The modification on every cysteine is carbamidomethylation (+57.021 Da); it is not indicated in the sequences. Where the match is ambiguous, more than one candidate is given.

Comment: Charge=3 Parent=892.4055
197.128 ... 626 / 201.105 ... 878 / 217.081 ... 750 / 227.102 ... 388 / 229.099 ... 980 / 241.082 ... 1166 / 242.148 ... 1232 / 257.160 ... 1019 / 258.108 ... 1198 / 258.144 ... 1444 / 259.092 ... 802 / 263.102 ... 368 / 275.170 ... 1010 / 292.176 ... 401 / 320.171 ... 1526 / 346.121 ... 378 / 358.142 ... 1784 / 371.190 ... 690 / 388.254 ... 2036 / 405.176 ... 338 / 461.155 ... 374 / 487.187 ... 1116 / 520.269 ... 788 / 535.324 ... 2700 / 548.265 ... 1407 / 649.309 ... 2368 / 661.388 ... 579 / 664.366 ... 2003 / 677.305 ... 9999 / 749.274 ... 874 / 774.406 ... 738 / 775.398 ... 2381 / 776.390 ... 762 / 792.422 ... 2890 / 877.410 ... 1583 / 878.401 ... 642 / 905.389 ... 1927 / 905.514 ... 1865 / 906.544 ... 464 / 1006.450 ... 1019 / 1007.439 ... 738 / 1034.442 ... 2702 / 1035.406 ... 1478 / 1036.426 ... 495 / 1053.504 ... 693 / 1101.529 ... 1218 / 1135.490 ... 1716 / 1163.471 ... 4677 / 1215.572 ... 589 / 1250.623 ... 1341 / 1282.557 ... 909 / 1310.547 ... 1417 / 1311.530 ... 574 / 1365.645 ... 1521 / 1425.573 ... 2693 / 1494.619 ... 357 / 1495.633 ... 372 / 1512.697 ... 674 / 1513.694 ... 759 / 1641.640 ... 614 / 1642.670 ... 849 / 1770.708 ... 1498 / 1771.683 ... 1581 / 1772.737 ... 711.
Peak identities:
ion	m/z
y2 +QK	275.170
y3 +L	388.254
y4 +F	535.324
y5 +E	664.366
y6 +Q	792.422
y7 +I	905.514
y10 +SEE	1250.623
y11 +D	1365.645
y12 +F	1512.697
b2 +RY	320.171
b4 +PM	548.265
b5 +E	677.305
b7 +PM	905.389
b8 +E	1034.442
b9 +E	1163.471
b10 +F	1310.547
b11 +D	1425.573
b13 +SE	1641.640
b14 +E	1770.708
y2-H2O	257.160
y2-NH3	258.144
y6-H2O	774.406
y6-NH3	775.398
b12-H2O	1494.619
b18-H2O++	1135.490
a2	292.176
a4	520.269
a5	649.309
a8	1006.450
a10	1282.557
internal PM-CO	201.105
internal SE	217.081
internal EP	227.102
internal PM	229.099
internal EE-H2O	241.082
internal IQ	242.148
internal QE	258.108
internal EE	259.092
internal FD	263.102
internal SEE	346.121
internal PME	358.142
internal EIQ	371.190
internal QEF	405.176
internal EPME	487.187
internal PMEEFD	749.274
b12-H2O M+1	1495.633
y12 M+1	1513.694
Putative IDs:
1. RYPMEPMEEFDSEEIQEFLQK: 99%
Chemical formula: C118H175N27O40S2
Mass error: +0.6 ppm
Explained intensity: 84%
Bond coverage: 15 of 20
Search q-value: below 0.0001
From protein: Protein disulfide-isomerase (MEDL_18638, A0A8S3RB33)
Residues: 458-478
Species: Mytilus edulis
Order not shown by the fragments: R1-Y2, P3-M4, P6-M7, S12-E13, Q20-K21

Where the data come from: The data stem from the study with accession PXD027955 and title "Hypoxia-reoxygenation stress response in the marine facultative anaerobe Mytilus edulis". Sample origin: Mytilus edulis. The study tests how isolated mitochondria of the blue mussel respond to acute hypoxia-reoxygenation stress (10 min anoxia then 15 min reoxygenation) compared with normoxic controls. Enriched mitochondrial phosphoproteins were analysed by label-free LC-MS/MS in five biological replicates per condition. Experimental condition: material: digestive gland mitochondria; extract: phosphoprotein enrichment; treatment: hypoxia-reoxygenation (10 min anoxia, 15 min reoxygenation). Enzyme: trypsin. Mass spectrometer used: Q Exactive.